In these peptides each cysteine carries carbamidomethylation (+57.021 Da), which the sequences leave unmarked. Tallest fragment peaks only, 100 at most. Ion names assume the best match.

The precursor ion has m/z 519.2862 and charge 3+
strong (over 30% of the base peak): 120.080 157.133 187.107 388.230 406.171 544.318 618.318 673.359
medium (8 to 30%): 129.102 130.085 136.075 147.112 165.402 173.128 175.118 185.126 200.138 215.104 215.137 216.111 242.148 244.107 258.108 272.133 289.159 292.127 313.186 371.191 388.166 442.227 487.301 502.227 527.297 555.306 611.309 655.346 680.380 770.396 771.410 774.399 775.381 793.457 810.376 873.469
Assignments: 175.118 [y1 +R] | 289.159 [y2 +N] | 388.230 [y3 +V] | 487.301 [y4 +V] | 544.318 [y5 +G] | 673.359 [y6 +E] | 873.469 [y8 +SL] | 185.126 [b2 +AL] | 313.186 [b3 +Q] | 442.227 [b4 +E] | 555.306 [b5 +L] | 770.396 [b7 +QS] | 272.133 [y2-NH3] | 527.297 [y5-NH3] | 655.346 [y6-H2O] | 157.133 [a2] | 242.148 [internal-LQ] | 258.108 [internal-QE] | 371.191 [internal-LQE]
Candidate peptides: {"ALQELQSLEGVVNR": 0.99}
PTMs: none
Elemental formula: C66H114N20O23
Calculated monoisotopic mass: 1554.8366 Da
Share of listed intensity explained: 53%
Cleavages seen: 12 of 13
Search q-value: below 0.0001
Organism: Caenorhabditis elegans
Residues whose order the peaks leave open: A1-L2

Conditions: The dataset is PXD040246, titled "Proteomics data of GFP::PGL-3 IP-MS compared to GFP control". The sample material stems from Caenorhabditis elegans. Sample details: material: embryos; treatment: heat stress (26 °C); extract: GFP-Trap immunoprecipitation. Enzyme used for proteolysis: trypsin. MS/MS on Orbitrap Exploris 480, fragmentation by HCD.